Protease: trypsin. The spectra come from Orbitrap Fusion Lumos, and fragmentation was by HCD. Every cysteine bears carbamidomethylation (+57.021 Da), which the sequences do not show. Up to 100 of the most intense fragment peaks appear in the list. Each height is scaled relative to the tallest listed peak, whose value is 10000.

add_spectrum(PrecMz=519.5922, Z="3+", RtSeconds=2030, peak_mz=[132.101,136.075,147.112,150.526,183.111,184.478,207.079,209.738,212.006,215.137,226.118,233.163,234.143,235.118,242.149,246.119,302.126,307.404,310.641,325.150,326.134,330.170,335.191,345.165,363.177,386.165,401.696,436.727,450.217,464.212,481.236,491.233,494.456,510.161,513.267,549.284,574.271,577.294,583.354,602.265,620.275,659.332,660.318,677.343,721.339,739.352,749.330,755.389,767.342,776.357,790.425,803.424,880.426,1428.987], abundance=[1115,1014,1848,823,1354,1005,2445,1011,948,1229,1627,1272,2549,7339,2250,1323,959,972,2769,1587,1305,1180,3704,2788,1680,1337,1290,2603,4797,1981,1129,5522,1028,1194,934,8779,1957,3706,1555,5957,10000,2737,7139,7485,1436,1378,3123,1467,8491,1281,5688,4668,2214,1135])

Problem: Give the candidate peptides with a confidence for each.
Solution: HPQQEFLQVDTSK, 0.99

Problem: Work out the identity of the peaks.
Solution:
620.275 → b(5)
549.284 → y(5)
767.342 → b(6)
677.343 → y(6)
235.118 → b(2)
660.318 → y(6)-17
602.265 → b(5)-18
790.425 → y(7)
491.233 → b(4)
450.217 → y(4)
335.191 → y(3)
749.330 → b(6)-18
345.165 → b(3)-18
310.641 → b(5)^2
659.332 → y(6)-18
234.143 → y(2)
242.149 → int. LQ
880.426 → b(7)
147.112 → y(1)
363.177 → b(3)
226.118 → int. PQ
739.352 → a(6)
386.165 → int. QQE
246.119 → b(4)^2
330.170 → y(6)-18^2
302.126 → b(5)-17^2

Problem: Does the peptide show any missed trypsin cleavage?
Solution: The peptide contains none.